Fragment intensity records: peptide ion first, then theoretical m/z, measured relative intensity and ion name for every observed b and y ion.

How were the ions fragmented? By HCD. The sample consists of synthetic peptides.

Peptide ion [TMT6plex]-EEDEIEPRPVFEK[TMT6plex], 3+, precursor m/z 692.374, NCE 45
```text
[359.213,29] "b1+"
[376.276,36] "y1+"
[424.758,2] "y5++"
[488.255,18] "b2+"
[502.808,2] "y6++"
[505.318,21] "y2+"
[551.335,28] "y7++"
[603.282,100] "b3+"
[614.306,2] "b8++"
[652.387,40] "y3+"
[672.398,2] "y9++"
[732.325,100] "b4+"
[736.919,3] "y10++"
[751.455,10] "y4+"
[794.433,1] "y11++"
[845.409,25] "b5+"
[848.508,38] "y5+"
[974.452,25] "b6+"
[1071.504,3] "b7+"
[1101.662,3] "y7+"
```

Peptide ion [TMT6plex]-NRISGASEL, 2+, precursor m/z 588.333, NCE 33
```text
[132.102,8] "y1+"
[261.145,3] "y2+"
[344.213,2] "b1+"
[348.177,4] "y3+"
[350.719,5] "b4++"
[379.230,4] "b5++"
[414.748,6] "b6++"
[458.264,13] "b7++"
[500.314,3] "b2+"
[522.785,100] "b8++"
[563.267,1] "y6+"
[613.398,2] "b3+"
[828.489,3] "b6+"
[832.452,1] "y8+"
[915.521,4] "b7+"
[1044.564,3] "b8+"
```

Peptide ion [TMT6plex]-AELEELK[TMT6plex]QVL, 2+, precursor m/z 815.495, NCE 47
```text
[132.102,3] "y1+"
[231.170,14] "y2+"
[301.207,55] "b1+"
[430.250,100] "b2+"
[543.334,37] "b3+"
[544.332,6] "y7++"
[636.384,11] "b7++"
[672.377,62] "b4+"
[700.414,4] "b8++"
[716.487,11] "y4+"
[801.419,69] "b5+"
[829.571,4] "y5+"
[914.503,19] "b6+"
[958.613,2] "y6+"
[1087.656,4] "y7+"
```

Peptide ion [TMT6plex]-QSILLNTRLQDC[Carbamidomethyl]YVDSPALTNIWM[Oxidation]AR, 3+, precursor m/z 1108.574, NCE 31
```text
[358.229,22] "b1+"
[558.345,11] "b3+"
[671.429,11] "b4+"
[756.441,100] "b11++"
[784.513,11] "b5+"
[967.522,22] "b14++"
[1025.035,100] "b15++"
[1068.552,22] "b16++"
[1188.619,11] "y10+"
[1275.651,44] "y11+"
```

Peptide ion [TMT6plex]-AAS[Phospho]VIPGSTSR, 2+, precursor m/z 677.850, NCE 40
```text
[175.119,91] "y1+"
[262.151,17] "y2+"
[301.207,87] "b1+"
[363.199,7] "y3+"
[372.244,43] "b2+"
[450.231,6] "y4+"
[507.252,8] "y5+"
[604.305,100] "y6+"
[717.389,23] "y7+"
[751.395,10] "b5+"
[816.457,21] "y8+"
```

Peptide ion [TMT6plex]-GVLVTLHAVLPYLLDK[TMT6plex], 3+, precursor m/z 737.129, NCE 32
```text
[376.276,16] "y1+"
[475.305,50] "b7++"
[489.297,6] "y6++"
[491.303,9] "y2+"
[499.344,2] "b3+"
[510.824,100] "b8++"
[545.839,3] "y7++"
[560.358,72] "b9++"
[598.413,3] "b4+"
[604.387,12] "y3+"
[616.900,25] "b10++"
[665.426,1] "b11++"
[699.460,9] "b5+"
[717.471,9] "y4+"
[746.958,2] "b12++"
[812.544,22] "b6+"
[880.534,6] "y5+"
[949.603,2] "b7+"
[977.587,75] "y6+"
[1020.640,2] "b8+"
[1090.671,14] "y7+"
[1119.709,3] "b9+"
[1189.739,7] "y8+"
[1232.793,3] "b10+"
[1260.776,4] "y9+"
```